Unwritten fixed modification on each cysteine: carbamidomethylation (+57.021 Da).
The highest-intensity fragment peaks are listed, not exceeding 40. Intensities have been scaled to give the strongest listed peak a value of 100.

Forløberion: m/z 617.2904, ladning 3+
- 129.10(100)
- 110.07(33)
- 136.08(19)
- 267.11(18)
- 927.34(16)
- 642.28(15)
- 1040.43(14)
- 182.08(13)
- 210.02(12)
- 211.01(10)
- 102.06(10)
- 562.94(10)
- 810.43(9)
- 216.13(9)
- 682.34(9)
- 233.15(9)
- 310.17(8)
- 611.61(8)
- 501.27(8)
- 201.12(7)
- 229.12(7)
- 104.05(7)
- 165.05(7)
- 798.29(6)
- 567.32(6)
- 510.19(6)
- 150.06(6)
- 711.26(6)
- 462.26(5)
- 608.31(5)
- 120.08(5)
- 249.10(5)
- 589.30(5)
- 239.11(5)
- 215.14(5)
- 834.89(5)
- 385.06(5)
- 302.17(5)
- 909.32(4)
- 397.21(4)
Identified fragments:
| m/z | ion |
|---|---|
| 182.08 | y1 |
| 310.17 | y2 |
| 397.21 | y3 |
| 567.32 | y5 |
| 682.34 | y6 |
| 810.43 | y7 |
| 462.26 | y8²⁺ |
| 267.11 | b2 |
| 510.19 | b4 |
| 711.26 | b7 |
| 798.29 | b8 |
| 927.34 | b9 |
| 1040.43 | b10 |
| 642.28 | b12²⁺ |
| 834.89 | b16²⁺ |
| 249.10 | b2-H2O |
| 909.32 | b9-H2O |
| 239.11 | a2 |
| 611.61 | prec-NH3³⁺ |
| 201.12 | int(DI-CO) |
| 216.13 | int(SK) |
| 229.12 | int(DI) |
| 102.06 | imm. E |
| 110.07 | imm. H |
| 136.08 | imm. Y |
Peptide call: HENESGGSEIKDIGSKY [near certain]
Formula: C77H120N22O31
Calculated monoisotopic mass: 1848.8490 Da
Intensity explained: 56%
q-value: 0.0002
Observed mass: 1848.849 Da
Residues whose order the peaks leave open: H1-E2, N3-E4, S5-G7, I13-G14

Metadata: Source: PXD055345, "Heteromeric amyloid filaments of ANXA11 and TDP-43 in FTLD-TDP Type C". Sample organism: Homo sapiens. Sample conditions: material: prefrontal cortex, sarkosyl-insoluble filament extract; clinical group: FTLD-TDP type C; extract: sarkosyl-insoluble, chymotrypsin digest; fraction: 1. Peptides were generated by digestion with chymotrypsin. These are HCD spectra acquired on Q Exactive Plus.